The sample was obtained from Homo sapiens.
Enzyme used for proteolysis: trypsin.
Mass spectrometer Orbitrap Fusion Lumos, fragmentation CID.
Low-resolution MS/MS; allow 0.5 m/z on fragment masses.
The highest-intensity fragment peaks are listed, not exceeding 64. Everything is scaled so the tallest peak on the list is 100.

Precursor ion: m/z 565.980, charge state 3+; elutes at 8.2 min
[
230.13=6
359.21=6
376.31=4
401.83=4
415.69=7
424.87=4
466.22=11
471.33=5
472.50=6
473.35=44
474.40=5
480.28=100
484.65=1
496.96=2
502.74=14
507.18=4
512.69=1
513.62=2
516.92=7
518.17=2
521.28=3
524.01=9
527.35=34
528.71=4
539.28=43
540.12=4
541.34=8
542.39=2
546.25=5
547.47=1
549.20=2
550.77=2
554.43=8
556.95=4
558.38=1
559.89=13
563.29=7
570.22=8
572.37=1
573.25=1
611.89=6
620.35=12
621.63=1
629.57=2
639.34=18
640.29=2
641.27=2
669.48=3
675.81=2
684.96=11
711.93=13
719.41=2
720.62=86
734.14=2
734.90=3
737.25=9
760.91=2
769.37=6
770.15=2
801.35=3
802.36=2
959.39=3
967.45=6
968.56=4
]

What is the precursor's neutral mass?
Take the m/z, subtract 1.00728, multiply what remains by 3, and you get 1694.918 Da.

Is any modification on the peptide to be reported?
Yes, record a TMT 6/10/11-plex tag on the N-terminus, a TMT 6/10/11-plex tag on K3, phosphorylation on S6 and a TMT 6/10/11-plex tag on K8.

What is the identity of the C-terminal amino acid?
Lysine, written K.

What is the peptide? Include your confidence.
(tmt)-ENK(tmt)EPS(ph)PK(tmt)
Reliability: almost certain

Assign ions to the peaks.
b1 at 359.21 | y1 at 376.31 | y2 at 473.35 | y2 iso1 at 474.40 | b4^2 at 480.28 | b7-98^2 at 611.89 | y7-98^2 at 620.35 | y4-98 at 639.34 | y7^2 at 669.48 | y4 at 737.25